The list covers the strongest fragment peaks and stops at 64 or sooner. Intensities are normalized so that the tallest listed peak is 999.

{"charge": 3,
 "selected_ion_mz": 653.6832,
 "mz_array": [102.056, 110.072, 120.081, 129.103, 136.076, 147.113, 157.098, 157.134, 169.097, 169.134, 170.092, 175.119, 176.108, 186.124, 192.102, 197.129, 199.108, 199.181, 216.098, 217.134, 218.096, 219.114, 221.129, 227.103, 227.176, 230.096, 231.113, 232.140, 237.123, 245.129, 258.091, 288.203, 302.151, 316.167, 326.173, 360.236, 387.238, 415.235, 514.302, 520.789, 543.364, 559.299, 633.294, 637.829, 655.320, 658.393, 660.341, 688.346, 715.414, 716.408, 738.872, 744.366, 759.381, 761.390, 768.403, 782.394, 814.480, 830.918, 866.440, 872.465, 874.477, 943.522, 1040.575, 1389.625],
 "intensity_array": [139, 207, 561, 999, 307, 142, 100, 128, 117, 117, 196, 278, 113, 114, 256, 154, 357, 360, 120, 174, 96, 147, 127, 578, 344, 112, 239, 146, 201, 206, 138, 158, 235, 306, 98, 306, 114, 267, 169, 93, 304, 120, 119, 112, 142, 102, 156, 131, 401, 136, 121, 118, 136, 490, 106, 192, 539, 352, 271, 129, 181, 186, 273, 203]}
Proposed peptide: VPFAVVGATNEITNADGRK [0.90]
Elemental formula: C85H139N25O28
Calculated monoisotopic mass: 1958.0221 Da
Precursor error: +2.9 ppm
Bonds covered: 8 of 18
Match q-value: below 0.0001
From protein: Cell division control protein 3 (NCU08297, V5IMG4)
Order not shown by the fragments: V1-P2, F3-A4, V6-E11, N14-D16, G17-R18
Explained peaks: 102.056 = imm E, 120.081 = imm F, 129.103 = y1-H2O, 147.113 = y1, 169.134 = a2, 197.129 = b2, 360.236 = y3, 387.238 = a4, 415.235 = b4, 514.302 = b5, 660.341 = y6, 744.366 = y7-NH3, 761.390 = y7, 874.477 = y8

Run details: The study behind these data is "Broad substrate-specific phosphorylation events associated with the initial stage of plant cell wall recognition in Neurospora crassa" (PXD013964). This sample is of Neurospora crassa origin. The sample: strain: FGSC 2489; genotype: wild type; medium: Vogel's salts, pre-grown on 2% sucrose; treatment: D-galacturonic acid + L-rhamnose; dose: 1 mM each; time: 2 minute. The digesting enzyme was trypsin. Data were collected on Q Exactive.